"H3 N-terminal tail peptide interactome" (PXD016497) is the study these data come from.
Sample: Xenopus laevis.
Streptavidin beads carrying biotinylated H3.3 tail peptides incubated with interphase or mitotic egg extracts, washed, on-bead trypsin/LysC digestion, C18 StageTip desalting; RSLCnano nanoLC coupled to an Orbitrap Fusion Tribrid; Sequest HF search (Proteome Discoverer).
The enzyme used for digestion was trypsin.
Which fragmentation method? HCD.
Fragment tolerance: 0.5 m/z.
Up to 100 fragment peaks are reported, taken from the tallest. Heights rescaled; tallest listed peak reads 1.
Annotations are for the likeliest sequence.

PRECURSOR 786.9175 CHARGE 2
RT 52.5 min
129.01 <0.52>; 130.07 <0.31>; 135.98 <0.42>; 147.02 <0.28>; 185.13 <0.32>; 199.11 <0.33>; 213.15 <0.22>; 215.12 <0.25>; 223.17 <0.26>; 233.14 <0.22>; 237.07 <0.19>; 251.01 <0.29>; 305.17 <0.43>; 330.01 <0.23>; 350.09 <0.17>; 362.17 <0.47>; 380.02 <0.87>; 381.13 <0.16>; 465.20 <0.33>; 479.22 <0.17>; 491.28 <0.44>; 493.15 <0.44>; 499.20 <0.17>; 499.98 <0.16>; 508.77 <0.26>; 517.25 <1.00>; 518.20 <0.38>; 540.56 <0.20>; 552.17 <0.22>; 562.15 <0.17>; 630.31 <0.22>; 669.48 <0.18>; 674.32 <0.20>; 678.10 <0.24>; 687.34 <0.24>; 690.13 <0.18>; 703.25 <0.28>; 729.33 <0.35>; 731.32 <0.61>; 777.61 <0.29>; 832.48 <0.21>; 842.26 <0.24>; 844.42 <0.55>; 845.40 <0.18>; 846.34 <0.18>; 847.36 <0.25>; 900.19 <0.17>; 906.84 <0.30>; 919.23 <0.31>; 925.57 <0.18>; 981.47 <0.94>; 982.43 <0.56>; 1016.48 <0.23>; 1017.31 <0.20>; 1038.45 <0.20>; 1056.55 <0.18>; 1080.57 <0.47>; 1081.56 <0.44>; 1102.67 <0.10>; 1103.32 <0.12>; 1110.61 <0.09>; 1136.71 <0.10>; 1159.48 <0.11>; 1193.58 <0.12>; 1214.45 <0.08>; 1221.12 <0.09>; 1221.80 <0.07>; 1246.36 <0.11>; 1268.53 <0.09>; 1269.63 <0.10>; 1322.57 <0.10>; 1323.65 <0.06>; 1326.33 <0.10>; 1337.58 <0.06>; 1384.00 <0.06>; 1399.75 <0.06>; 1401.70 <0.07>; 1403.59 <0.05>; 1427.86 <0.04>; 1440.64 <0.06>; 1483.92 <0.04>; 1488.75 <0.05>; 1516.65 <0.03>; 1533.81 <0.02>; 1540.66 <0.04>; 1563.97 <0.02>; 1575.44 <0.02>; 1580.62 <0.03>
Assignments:
ion	m/z
y1	147.02
y3	305.17
y5	517.25
y6	630.31
y7	731.32
y8	844.42
y9	981.47
y9 2+	491.28
y10	1080.57
y11	1193.58
y12	1322.57
b2	251.01
b3	380.02
b4	493.15
b6	729.33
b7	842.26
b9	1056.55
b11	1268.53
y1-H2O	129.01
y5-H2O	499.20
b2-H2O	233.14
b3-H2O	362.17
b9-H2O	1038.45
a2	223.17
a4	465.20
b3 isotope	381.13
y5 isotope	518.20
y8 isotope	845.40
y9 isotope	982.43
y12 isotope	1323.65
Best match: YSEIVHLTLPDGTK 0.99
Modifications: none; Molecular formula: C71H113N17O23; Calculated monoisotopic mass: 1571.8195 Da; Explained intensity: 54%; Bonds covered: 10 of 13; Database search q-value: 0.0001; Residues the ladder does not order: Y1-S2, P10-D11, G12-T13